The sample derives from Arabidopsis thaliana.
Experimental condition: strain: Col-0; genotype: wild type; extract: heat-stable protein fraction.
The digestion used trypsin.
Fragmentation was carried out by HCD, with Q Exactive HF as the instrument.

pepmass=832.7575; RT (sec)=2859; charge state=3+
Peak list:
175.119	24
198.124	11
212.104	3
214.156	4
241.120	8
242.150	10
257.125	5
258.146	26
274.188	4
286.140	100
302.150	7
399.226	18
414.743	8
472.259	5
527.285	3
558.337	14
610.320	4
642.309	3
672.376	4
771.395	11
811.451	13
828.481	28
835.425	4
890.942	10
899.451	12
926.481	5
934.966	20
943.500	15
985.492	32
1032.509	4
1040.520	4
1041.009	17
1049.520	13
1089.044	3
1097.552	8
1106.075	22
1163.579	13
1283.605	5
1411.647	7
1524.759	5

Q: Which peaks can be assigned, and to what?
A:
175.119,y1 +R
274.188,y2 +V
558.337,y5 +GNI
828.481,y7 +NR
414.743,y7^2+
943.500,y8 +D
472.259,y8^2+
771.395,y13^2+
835.425,y14^2+ +Q
899.451,y15^2+ +Q
934.966,y16^2+ +A
985.492,y17^2+ +T
1049.520,y18^2+ +Q
1106.075,y19^2+ +L
1163.579,y20^2+ +D
286.140,b2 +[Carbamidomethyl]-ID
399.226,b3 +L
527.285,b4 +Q
811.451,y7-NH3
926.481,y8-NH3
1040.520,y9-H2O
1283.605,y11-NH3
642.309,y11-NH3^2+
1524.759,y13-NH3
890.942,y15-NH3^2+
1041.009,y18-NH3^2+
1097.552,y19-NH3^2+
610.320,b5-H2O
258.146,a2
214.156,internal LQ-CO
242.150,internal LQ
257.125,internal QQ

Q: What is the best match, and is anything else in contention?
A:
#1 [Carbamidomethyl]-IDLQTAQQLQNQDDNRGNIVR, probability 85%
#2 other, probability 15%